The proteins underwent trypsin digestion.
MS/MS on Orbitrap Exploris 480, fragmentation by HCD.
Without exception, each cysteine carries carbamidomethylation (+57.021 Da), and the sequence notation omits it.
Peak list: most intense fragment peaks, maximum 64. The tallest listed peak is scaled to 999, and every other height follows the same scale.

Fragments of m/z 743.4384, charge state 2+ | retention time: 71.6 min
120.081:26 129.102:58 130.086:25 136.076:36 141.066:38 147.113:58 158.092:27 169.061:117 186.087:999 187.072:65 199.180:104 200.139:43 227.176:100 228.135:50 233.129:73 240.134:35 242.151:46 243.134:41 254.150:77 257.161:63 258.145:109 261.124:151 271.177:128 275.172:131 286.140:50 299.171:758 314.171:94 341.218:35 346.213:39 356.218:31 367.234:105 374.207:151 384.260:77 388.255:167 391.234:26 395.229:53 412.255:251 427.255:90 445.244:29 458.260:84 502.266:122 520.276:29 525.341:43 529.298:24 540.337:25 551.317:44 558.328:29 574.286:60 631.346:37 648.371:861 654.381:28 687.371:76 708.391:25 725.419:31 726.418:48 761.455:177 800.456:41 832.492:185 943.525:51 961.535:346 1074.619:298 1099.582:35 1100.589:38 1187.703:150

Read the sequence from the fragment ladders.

The precursor appears at m/z 743.4384 with charge 2+; its neutral mass is 1484.862 Da.

Take water plus a proton (19.018) as the start and read the y series from the C-terminus:
y1 147.113: +128.095 = K
y2 275.172: +128.059 = Q
y3 388.255: +113.083 = L/I
y4 551.317: +163.062 = Y
y5 648.371: +97.054 = P
y6 761.455: +113.084 = L/I
y7 832.492: +71.037 = A
y8 961.535: +129.043 = E
y9 1074.619: +113.084 = L/I
y10 1187.703: +113.084 = L/I
MH+ exceeds the last y ion by 298.17, corresponding to a gap of unknown composition

b series, N-terminal end first, starting from the mass of a proton (1.007):
b2 186.087: +185.080 = a gap, perhaps A + N, or G + Q
b3 299.171: +113.084 = L/I
b4 412.255: +113.084 = L/I
b5 525.341: +113.086 = L/I
b6 654.381: +129.040 = E
b7 725.419: +71.038 = A

Sequence with mass gaps: <gap 185.080>LLLEALPYLQK. Any L could be I.

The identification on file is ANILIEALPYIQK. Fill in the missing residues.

The gap of 185.080 is AN, calculated 185.080.
The peptide's calculated mass is 1484.860 Da.

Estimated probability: 0.99
Marked peaks: 129.102 [y1-H2O], 130.086 [y1-NH3], 136.076 [immonium Y], 147.113 [y1], 158.092 [a2], 169.061 [b2-NH3], 186.087 [b2], 199.180 [int. IL-CO], 200.139 [int. NI-CO], 227.176 [int. IL], 228.135 [int. NI], 233.129 [int. PY-CO], 242.151 [int. IQ], 243.134 [int. IE], 257.161 [y2-H2O], 258.145 [y2-NH3], 261.124 [int. PY], 271.177 [a3], 275.172 [y2], 299.171 [b3], 314.171 [int. IEA], 341.218 [int. NIL], 356.218 [int. LIE], 374.207 [int. LPY], 384.260 [a4], 388.255 [y3], 395.229 [b4-NH3], 412.255 [b4], 427.255 [int. LIEA], 445.244 [int. ALPY], 502.266 [int. PYIQ], 525.341 [b5], 529.298 [y9-NH3++], 551.317 [y4], 631.346 [y5-NH3], 648.371 [y5], 654.381 [b6], 708.391 [b7-NH3], 725.419 [b7], 761.455 [y6], 832.492 [y7], 943.525 [y8-H2O], 961.535 [y8], 1074.619 [y9], 1187.703 [y10]